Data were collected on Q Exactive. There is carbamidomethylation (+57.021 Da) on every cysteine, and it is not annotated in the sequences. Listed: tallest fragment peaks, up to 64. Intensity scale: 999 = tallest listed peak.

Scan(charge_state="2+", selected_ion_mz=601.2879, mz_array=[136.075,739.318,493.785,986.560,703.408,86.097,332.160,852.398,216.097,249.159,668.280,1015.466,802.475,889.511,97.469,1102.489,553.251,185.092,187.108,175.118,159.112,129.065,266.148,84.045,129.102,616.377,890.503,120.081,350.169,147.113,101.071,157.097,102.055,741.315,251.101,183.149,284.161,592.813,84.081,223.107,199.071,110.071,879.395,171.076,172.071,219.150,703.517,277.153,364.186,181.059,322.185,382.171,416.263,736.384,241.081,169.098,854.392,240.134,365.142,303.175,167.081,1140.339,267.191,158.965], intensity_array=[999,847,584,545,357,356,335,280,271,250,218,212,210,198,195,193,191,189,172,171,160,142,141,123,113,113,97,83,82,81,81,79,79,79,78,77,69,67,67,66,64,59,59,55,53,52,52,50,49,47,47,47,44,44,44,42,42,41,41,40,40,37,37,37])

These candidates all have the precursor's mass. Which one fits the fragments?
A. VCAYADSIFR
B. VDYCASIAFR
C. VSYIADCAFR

Best fit: C

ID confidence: 99%
Peak annotations: y1 = 175.118; y2 = 322.185; y4 = 553.251; y5 = 668.280; y6 = 739.318; y7 = 852.398; y8 = 1015.466; y9 = 1102.489; b2 = 187.108; b3 = 350.169; b2-H2O = 169.098; b3-H2O = 332.160; a2 = 159.112; internal-SY-CO = 223.107; internal-YI-CO = 249.159; internal-SY = 251.101; internal-YI = 277.153; internal-SYI = 364.186; imm(L/I) = 86.097; imm(F) = 120.081; imm(Y) = 136.075